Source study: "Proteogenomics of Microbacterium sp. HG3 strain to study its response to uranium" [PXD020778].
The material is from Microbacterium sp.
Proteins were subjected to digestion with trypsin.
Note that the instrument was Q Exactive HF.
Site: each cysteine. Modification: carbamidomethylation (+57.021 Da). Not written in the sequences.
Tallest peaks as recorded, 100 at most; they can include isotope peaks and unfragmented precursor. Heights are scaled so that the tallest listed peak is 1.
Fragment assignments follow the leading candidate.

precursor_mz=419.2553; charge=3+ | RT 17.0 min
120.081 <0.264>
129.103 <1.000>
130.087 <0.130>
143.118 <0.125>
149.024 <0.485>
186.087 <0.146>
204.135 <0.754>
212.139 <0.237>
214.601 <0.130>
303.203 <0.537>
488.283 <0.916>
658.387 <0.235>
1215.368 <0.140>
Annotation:
- y2, 204.135
- y3, 303.203
- y5, 488.283
- y7, 658.387
- b2++, 129.103
- y1-NH3, 130.087
- internal GQ, 186.087
- immonium F, 120.081
Peptide: KKPPFGIGQVGK
Probability: 90%
Mods: none | Elemental formula: C59H98N16O14 | Precursor mass error: -0.6 ppm | Bonds covered: 5 of 11 | Protein match: Glycine--tRNA ligase (NMQ05_16380, A0ACD4B4R8) | Precursor neutral mass: 1254.744 Da | Order not fixed by the main ion series: P3-F5, G6-I7, G8-Q9, G11-K12